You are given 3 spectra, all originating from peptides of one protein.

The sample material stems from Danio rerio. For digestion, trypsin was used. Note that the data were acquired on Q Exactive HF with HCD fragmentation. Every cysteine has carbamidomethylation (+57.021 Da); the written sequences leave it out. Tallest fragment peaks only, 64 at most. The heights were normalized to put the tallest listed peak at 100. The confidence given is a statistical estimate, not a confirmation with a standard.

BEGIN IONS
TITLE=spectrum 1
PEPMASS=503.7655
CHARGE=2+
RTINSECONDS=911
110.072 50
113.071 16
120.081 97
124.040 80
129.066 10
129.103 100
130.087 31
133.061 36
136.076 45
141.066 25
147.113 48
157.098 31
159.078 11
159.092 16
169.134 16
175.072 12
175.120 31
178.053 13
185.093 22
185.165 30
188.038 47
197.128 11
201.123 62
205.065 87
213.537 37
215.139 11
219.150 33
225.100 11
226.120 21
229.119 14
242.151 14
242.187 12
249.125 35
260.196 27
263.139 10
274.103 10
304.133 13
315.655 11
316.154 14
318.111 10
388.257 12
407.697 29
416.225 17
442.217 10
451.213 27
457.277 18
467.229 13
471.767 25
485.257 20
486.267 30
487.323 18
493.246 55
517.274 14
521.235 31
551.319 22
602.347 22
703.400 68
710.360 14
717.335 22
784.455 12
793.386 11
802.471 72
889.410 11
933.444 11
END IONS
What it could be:
* GM(ox)VTDVQLK [very strong, 99%]
Fragment annotation: y1-H2O (129.10), y1-NH3 (130.09), b2-CH4SO (141.07), y1 (147.11), b2 (205.07), y2-H2O (242.19), y2 (260.20), b3 (304.13), y3 (388.26), precursor-CH4SO++ (471.77), y4 (487.32), y5 (602.35), y6 (703.40), y7-H2O (784.46), y7 (802.47)

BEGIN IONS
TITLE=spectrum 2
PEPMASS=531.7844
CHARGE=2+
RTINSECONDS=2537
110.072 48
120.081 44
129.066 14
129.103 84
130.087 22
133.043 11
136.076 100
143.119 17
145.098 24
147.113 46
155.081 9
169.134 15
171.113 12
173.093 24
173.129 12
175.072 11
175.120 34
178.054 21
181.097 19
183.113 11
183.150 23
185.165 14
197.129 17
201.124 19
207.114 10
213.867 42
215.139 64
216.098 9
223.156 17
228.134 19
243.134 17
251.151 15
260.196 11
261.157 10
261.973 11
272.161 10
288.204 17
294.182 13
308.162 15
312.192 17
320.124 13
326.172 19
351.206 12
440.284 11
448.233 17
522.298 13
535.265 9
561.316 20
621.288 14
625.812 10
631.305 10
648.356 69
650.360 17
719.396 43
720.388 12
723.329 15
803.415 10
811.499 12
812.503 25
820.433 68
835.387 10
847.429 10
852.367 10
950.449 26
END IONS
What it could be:
* ELTASICLR [very strong, 99%]
Fragment annotation: imm(C(cam)) (133.04), y1 (175.12), a2 (215.14), b2 (243.13), internal ASI (272.16), y2 (288.20), b3-H2O (326.17), y3 (448.23), y4 (561.32), y5 (648.36), y6 (719.40), y7-NH3 (803.42), y7 (820.43)

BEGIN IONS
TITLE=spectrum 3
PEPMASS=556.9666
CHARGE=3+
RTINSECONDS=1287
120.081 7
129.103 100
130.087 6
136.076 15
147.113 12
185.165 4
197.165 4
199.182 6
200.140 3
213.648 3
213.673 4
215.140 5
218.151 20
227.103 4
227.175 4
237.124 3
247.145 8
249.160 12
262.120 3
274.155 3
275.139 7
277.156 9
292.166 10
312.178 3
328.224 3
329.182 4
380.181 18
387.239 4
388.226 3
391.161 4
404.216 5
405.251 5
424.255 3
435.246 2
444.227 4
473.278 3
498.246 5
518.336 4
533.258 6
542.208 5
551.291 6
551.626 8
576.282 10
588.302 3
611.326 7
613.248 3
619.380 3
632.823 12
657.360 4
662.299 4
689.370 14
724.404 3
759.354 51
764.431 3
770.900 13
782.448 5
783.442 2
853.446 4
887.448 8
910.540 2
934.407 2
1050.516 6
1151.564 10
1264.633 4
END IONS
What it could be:
* KYIITYKPEEGEAK [very strong, 99%]
Fragment annotation: y1-H2O (129.10), y1-NH3 (130.09), imm(Y) (136.08), y1 (147.11), internal II-CO (199.18), y2-H2O (200.14), internal IT (215.14), y2 (218.15), internal PE (227.10), internal II (227.18), internal YI-CO (249.16), b2-H2O (274.16), b2-NH3 (275.14), internal YI (277.16), b2 (292.17), internal IIT (328.22), y3-H2O (329.18), y7++ (380.18), b3-H2O (387.24), b3-NH3 (388.23), y4 (404.22), b3 (405.25), y8++ (444.23), b4 (518.34), y5 (533.26), internal PEEGE (542.21), precursor-NH3+++ (551.29), precursor-NH3+++ isotope (551.63), y10++ (576.28), internal PEEGEA (613.25), b5 (619.38), y11++ (632.82), y6 (662.30), y12++ (689.37), y7 (759.35), b6-H2O (764.43), y13++ (770.90), b6 (782.45), y8 (887.45), b7 (910.54), y9 (1050.52), y10 (1151.56), y11 (1264.63)

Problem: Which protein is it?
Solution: Collagen alpha-1(XII) chain (col12a1a, A0AB32TBL0).